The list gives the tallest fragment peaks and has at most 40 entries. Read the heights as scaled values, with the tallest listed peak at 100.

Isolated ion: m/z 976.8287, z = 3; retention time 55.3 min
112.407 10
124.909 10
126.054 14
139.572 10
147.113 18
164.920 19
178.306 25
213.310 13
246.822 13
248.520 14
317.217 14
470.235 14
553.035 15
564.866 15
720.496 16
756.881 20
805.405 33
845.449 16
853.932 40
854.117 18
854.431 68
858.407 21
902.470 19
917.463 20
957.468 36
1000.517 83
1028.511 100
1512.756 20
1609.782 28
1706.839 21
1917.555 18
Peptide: (cam)-RVDAGGASSVAPPPPPPTNVESGGEEVAVK - less likely, 35%
Observed mass: 2927.464 Da
Fragment matches: y1 147.113, y3 317.217, b10-H2O²⁺ 470.235, y15²⁺ 756.881, y16²⁺ 805.405, y17²⁺ 853.932, y17²⁺ isotope 854.431, b9 858.407, y18²⁺ 902.470, b10 957.468, a11 1000.517, b11 1028.511, y15 1512.756, y16 1609.782, y17 1706.839

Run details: Taxonomy: Arabidopsis thaliana. Experimental condition: genotype: PRR9:PRR9-GFP transgenic; material: seedlings; treatment: blue light 40 µmol m-2 s-1; time: 5 h blue light from ZT0 (ZT5); medium: MS medium with 3% sucrose; extract: GFP-Trap immunoprecipitation of PRR9-GFP, on-bead trypsin digest. Cleavage enzyme: trypsin. Tandem mass spectra were obtained on Orbitrap Fusion Lumos by means of HCD fragmentation.